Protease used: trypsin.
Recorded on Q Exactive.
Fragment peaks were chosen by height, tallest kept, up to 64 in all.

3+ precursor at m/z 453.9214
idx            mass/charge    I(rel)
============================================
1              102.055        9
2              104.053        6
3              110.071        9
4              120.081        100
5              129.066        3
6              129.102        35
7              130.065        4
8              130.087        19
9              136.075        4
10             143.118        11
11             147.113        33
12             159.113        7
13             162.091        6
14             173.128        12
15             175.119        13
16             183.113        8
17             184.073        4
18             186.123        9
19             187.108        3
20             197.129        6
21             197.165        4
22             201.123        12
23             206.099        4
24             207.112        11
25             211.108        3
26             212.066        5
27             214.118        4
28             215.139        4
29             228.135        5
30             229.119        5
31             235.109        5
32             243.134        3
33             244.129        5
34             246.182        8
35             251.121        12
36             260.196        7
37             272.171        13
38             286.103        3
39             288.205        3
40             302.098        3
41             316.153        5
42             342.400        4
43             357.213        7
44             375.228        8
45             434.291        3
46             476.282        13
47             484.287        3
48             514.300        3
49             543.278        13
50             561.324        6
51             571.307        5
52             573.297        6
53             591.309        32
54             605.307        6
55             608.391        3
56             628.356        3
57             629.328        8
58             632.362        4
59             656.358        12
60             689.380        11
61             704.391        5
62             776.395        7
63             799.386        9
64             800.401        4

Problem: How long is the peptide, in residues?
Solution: Residue count: 12.

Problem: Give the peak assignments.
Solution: 175.119: y1+ | 288.205: y2+ | 476.282: y4+ | 591.309: y5+ | 704.391: y6+ | 244.129: b2+ | 543.278: b5+ | 656.358: b6+ | 573.297: y5-H2O+ | 102.055: imm(E)

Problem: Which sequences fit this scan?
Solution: KDEGLLLDTSIR
How sure: 99%
Other possibilities: n/a